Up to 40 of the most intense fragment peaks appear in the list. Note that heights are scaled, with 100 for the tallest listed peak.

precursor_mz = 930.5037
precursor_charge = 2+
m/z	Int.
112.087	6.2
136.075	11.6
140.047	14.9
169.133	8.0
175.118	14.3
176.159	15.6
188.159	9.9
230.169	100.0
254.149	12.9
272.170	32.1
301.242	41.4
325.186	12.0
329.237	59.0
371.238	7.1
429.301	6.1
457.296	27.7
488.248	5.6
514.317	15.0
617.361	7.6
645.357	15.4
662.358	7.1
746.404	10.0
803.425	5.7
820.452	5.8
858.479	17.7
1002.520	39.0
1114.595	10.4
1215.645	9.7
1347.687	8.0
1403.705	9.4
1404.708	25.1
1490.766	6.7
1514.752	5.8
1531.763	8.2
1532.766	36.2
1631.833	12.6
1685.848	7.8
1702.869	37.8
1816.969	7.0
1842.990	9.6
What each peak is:
* 112.087 = imm. R-NH3
* 136.075 = imm. Y
* 175.118 = y1+
* 230.169 = cleaved tag
* 254.149 = PVG internal
* 272.170 = y2+
* 301.242 = a1+
* 325.186 = APVG internal
* 329.237 = b1+
* 371.238 = y3+
* 429.301 = a2+
* 457.296 = b2+
* 488.248 = PVGAY internal
* 514.317 = b3+
* 617.361 = a4+
* 645.357 = b4+
* 662.358 = y6+
* 746.404 = b5+
* 803.425 = b6+
* 858.479 = y8+
* 1002.520 = b8+
* 1114.595 = y11+
* 1215.645 = y12+
* 1403.705 = y14+
* 1531.763 = y15+
Potential peptides: {"(tmt)-VQGMTGQAPVGAYVPR": 0.99}
Formula: C79[13C]4H135N22[15N]O23S | Calculated mass: 1858.9926 Da | Error: +0.1 ppm | Matched intensity: 70% | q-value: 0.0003 | Taxon: Nematostella vectensis | Measured neutral mass: 1858.993 Da | Order taken from the database: Q7-A8, P9-V10, G11-Y13

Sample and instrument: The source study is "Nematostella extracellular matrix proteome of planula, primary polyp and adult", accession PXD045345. Species sampled: Nematostella vectensis. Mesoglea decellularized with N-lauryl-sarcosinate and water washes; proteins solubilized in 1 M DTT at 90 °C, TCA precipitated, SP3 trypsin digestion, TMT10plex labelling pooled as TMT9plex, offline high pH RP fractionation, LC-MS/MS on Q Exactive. The sample: material: decellularized mesoglea (extracellular matrix). Digestion: trypsin. Spectra were acquired on Q Exactive.